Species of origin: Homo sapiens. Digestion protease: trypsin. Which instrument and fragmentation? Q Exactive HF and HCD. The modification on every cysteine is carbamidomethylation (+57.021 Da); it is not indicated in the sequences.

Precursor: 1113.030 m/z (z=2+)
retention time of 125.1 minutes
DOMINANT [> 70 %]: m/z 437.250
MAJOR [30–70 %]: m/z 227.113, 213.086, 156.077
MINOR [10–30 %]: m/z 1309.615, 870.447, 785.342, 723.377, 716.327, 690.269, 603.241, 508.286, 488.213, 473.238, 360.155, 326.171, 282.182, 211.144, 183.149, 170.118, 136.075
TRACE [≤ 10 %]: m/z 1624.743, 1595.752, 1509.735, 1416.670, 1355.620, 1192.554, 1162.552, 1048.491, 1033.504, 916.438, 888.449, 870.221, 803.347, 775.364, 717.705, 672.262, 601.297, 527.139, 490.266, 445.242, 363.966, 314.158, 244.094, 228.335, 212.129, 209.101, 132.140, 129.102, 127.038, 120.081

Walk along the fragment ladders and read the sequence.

Precursor m/z = 1113.030, charge = 2+, neutral mass = 2224.045 Da.

Take water plus a proton (19.018) as the start and read the y series from the C-terminus:
y1 156.077: +137.059 = H
y2 227.113: +71.036 = A
y4 437.250: +210.137 = maybe L/I + P; order not shown
y5 508.286: +71.036 = A
y7 723.377: +215.091 = maybe N + T, or Q + S; order not shown
y8 870.447: +147.070 = F
y9 1033.504: +163.057 = Y
y10 1162.552: +129.048 = E
y11 1309.615: +147.063 = F
y13 1509.735: +200.120 = maybe L/I + S, or T + V; order not shown
Gap between the last y ion and the whole peptide (MH+): 715.32 = a stretch of undetermined residues

From the N-terminus, the b series, with one proton (1.007) as its origin:
b2 211.144: +210.137 = maybe L/I + P; order not shown
b3 326.171: +115.027 = D
b4 473.238: +147.067 = F
b5 601.297: +128.059 = Q
b6 716.327: +115.030 = D
b7 803.347: +87.020 = S
b8 916.438: +113.091 = L/I
b10 1192.554: +276.116 = maybe E + F; order not shown
b11 1355.620: +163.066 = Y

Together the steps give {210.137}DFQDSLFEYF{215.091}A{210.137}AH, with each open stretch written as its mass. Read L as L or I.

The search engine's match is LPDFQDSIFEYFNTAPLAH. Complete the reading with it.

- LP: calculated 210.137, observed 210.137
- NT: calculated 215.091, observed 215.091
- PL: calculated 210.137, observed 210.137
The whole peptide comes to 2224.048 Da, against 2224.045 measured.

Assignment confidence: secure, 99%
Annotation:
156.077 y1+
227.113 y2+
437.250 y4+
508.286 y5+
723.377 y7+
870.447 y8+
1033.504 y9+
1162.552 y10+
1309.615 y11+
1509.735 y13+
211.144 b2+
326.171 b3+
473.238 b4+
601.297 b5+
716.327 b6+
803.347 b7+
916.438 b8+
1192.554 b10+
1355.620 b11+
209.101 y2-H2O+
785.342 b7-H2O+
183.149 a2+
445.242 a4+
775.364 a7+
888.449 a8+
213.086 int(PD)
244.094 int(QD)
282.182 int(APL)
360.155 int(PDF)
488.213 int(PDFQ)
603.241 int(PDFQD)
690.269 int(PDFQDS)
120.081 F immonium
136.075 Y immonium